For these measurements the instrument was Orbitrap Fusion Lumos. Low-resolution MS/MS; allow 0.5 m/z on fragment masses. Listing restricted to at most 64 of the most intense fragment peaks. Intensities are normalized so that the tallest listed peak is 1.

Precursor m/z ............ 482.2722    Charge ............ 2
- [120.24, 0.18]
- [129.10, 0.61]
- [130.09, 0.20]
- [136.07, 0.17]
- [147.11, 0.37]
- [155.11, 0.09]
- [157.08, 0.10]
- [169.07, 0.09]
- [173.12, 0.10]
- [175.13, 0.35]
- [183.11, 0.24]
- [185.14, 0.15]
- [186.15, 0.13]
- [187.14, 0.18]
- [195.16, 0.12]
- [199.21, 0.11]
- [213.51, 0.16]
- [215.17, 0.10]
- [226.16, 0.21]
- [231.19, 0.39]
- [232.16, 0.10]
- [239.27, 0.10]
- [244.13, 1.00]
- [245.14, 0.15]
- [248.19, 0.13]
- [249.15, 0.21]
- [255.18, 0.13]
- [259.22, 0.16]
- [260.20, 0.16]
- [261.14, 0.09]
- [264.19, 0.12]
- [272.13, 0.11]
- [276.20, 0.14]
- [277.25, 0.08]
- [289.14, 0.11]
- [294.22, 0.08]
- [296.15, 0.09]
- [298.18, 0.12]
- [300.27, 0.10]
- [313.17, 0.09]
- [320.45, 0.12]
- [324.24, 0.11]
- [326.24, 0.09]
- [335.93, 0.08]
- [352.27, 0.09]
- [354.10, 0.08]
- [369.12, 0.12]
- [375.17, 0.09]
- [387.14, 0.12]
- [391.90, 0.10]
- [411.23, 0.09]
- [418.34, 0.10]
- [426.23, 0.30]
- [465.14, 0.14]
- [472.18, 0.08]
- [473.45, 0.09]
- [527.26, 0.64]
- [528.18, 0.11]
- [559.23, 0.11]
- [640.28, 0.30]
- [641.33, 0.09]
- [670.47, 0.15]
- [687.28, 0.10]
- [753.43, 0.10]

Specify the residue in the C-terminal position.
That is arginine (R).

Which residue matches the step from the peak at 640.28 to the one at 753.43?
The gap amounts to 113.15; the matching residue is leucine or isoleucine (L/I) at residue mass 113.08.

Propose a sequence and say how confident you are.
1. [Ammonia-loss]-QVLLTHNR (firm)

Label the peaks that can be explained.
157.08 y1-H2O
175.13 y1
183.11 a2
289.14 y2
296.15 a3
324.24 b3
426.23 y3
473.45 parent-H2O(2+)
527.26 y4
528.18 y4 iso1
640.28 y5
641.33 y5 iso1
753.43 y6

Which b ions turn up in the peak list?
b3.

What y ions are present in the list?
y1, y2, y3, y4, y5 and y6.

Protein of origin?
NEDD4-like E3 ubiquitin-protein ligase WWP1 (Wwp1, Q8BZZ3), residues 103 to 110.